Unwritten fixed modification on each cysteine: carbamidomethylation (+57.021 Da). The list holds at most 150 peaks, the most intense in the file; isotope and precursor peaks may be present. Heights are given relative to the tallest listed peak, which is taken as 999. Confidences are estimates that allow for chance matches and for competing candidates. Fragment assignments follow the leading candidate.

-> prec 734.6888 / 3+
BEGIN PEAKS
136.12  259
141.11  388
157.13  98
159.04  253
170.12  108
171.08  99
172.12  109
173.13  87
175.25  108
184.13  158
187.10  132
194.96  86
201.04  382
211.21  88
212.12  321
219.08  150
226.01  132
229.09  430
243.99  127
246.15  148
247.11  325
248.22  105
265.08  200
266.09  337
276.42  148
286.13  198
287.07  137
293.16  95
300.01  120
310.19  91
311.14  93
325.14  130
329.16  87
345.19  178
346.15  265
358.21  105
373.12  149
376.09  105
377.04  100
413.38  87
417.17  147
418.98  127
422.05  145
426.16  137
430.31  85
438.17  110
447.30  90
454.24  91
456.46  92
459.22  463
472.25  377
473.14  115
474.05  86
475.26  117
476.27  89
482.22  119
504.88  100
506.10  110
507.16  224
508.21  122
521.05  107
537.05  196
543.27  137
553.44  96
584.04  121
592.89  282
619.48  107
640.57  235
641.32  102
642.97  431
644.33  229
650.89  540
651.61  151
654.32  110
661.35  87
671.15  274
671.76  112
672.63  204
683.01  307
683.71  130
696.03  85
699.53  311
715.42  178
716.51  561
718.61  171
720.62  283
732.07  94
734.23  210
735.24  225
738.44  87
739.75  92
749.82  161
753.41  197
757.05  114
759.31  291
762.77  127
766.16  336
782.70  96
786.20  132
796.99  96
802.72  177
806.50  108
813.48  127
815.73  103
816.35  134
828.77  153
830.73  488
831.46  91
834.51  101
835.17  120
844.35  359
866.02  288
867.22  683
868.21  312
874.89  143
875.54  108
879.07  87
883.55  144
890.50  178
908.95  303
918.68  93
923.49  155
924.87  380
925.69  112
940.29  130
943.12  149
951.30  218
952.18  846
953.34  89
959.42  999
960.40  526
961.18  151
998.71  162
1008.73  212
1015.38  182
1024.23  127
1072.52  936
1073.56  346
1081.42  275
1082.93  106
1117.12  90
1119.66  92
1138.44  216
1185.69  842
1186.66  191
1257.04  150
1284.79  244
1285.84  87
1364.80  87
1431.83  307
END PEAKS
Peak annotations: 175.25 y1+, 644.33 y5+, 715.42 y6+, 844.35 y7+, 959.42 y8+, 1072.52 y9+, 1185.69 y10+, 642.97 y11++, 1431.83 y12+, 716.51 y12++, 766.16 y13++, 830.73 y14++, 866.02 y15++, 923.49 y16++, 952.18 y17++, 1008.73 y18++, 187.10 b2+, 472.25 b5+, 543.27 b6+, 157.13 y1-H2O+, 454.24 b5-H2O+, 654.32 b7-H2O+, 753.41 b8-H2O+, 473.14 b5+ iso1, 960.40 y8+ iso1, 1073.56 y9+ iso1, 1186.66 y10+ iso1
Likeliest peptide: ADLGDAEVFVLIDEAHCATR (99%)
Intensity explained: 32%
Order taken from the database: A1-D2, H16-T19

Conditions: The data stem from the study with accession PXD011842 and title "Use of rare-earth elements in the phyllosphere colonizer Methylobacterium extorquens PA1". The analysed material came from Methylorubrum extorquens PA1. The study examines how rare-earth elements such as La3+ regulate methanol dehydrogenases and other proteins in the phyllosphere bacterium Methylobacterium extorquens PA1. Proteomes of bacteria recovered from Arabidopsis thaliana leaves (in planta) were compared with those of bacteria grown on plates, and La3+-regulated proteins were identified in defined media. The sample: strain: PA1; material: bacterial cells. Protease for the digest: trypsin. Instrument: Orbitrap Fusion; fragmentation: HCD. Fragments were measured at unit resolution, so match them within 0.5 m/z.